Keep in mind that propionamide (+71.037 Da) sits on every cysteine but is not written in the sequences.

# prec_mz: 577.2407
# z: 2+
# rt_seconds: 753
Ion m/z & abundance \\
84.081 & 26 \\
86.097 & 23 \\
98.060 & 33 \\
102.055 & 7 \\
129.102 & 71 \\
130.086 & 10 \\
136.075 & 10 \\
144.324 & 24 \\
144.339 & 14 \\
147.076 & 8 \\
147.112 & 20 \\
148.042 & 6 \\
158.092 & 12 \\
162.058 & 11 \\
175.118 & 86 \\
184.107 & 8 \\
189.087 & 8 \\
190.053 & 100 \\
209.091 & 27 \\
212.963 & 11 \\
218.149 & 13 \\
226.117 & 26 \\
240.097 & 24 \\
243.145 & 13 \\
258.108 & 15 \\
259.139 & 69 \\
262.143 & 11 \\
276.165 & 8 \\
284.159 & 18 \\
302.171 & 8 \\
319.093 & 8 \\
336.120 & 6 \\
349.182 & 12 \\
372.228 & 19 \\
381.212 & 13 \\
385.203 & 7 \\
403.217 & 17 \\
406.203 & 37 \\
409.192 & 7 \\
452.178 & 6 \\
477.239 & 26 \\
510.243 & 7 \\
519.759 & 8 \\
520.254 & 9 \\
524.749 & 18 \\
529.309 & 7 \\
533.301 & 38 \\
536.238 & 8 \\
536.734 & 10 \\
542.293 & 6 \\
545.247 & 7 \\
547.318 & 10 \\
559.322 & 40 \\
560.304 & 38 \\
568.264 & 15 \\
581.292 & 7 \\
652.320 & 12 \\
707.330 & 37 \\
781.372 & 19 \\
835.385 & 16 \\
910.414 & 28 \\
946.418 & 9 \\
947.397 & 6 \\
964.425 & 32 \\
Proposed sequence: (ac)-M(ox)EQETAGSSR [confident, 99%]
Calculated mass: 1152.4717 Da; Mass error: -4.2 ppm; Explained intensity: 32%; Bond coverage: 7 of 9; Species: Bos taurus; Precursor neutral mass: 1152.467 Da; Stretches of unproven order: E4-T5
Explained peaks: y1+ 175.118, y3+ 349.182, y4+ 406.203, y5+ 477.239, y7+ 707.330, y8+ 835.385, y9+ 964.425, b1+ 190.053, b2+ 319.093, y1-NH3+ 158.092, y8-H2O++ 409.192, y9-H2O+ 946.418, y9-NH3+ 947.397, a1+ 162.058, imm E 102.055
Apparently also in the isolation window: NKEEAAEYAK (2+, m/z 576.78): y1+ 147.112, y2+ 218.149, b2+ 243.145, y3+ 381.212, y5+ 581.292, y7+ 781.372, y8+ 910.414

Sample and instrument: Organism(s): Bos taurus. Sample details: strain: German Holstein; material: kidney cortex and medulla; medium: total mixed ration, 15% crude protein. Digestion was done with trypsin. MS/MS acquired on Q Exactive HF.